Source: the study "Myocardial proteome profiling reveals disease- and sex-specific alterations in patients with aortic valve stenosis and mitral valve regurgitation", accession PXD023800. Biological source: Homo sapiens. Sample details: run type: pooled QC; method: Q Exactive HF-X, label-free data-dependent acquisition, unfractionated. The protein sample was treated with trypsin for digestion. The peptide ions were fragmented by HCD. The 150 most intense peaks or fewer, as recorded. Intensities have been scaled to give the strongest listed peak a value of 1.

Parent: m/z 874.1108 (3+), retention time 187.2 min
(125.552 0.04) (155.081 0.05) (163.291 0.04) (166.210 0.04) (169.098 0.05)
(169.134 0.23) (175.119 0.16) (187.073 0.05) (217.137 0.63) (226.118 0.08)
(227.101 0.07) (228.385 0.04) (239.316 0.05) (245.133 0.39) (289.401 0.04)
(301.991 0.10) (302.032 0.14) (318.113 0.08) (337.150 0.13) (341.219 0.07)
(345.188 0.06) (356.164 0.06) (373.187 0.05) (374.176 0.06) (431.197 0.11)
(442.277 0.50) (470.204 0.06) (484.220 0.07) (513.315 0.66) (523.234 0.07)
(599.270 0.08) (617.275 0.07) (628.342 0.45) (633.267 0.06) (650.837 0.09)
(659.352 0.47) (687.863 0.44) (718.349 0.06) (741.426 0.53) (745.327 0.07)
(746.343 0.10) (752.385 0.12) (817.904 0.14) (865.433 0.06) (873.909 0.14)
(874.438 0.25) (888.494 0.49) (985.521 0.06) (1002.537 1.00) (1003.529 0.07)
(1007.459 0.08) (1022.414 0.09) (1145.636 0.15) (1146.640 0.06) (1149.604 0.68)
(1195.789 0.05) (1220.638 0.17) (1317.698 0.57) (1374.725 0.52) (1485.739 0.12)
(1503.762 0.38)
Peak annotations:
m/z 175.119: y1 +R
m/z 442.277: y4 +PAV
m/z 513.315: y5 +A
m/z 628.342: y6 +D
m/z 741.426: y7 +L
m/z 888.494: y8 +F
m/z 1002.537: y9 +N
m/z 1149.604: y10 +F
m/z 1220.638: y11 +A
m/z 1317.698: y12 +P
m/z 659.352: y12 2+
m/z 1374.725: y13 +G
m/z 687.863: y13 2+
m/z 1503.762: y14 +E
m/z 752.385: y14 2+
m/z 650.837: y12-NH3 2+
m/z 1485.739: y14-H2O
m/z 155.081: int. GP
m/z 169.098: int. PA
m/z 187.073: int. EG
m/z 226.118: int. GPA
m/z 373.187: int. GPAF
Top candidate: VGAEIC[Carbamidomethyl]ARIM[Oxidation]EGPAFNFLDAPAVR 99%
Mods: carbamidomethylation on C6 and oxidation on M10
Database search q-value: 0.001
Protein: Pyruvate dehydrogenase E1 component subunit beta, mitochondrial (PDHB, P11177)
Position in protein: 301-324
Observed mass: 2619.311 Da
Peptide ends: one end was not made by the enzyme
Stretches of unproven order: V1-M10, P21-V23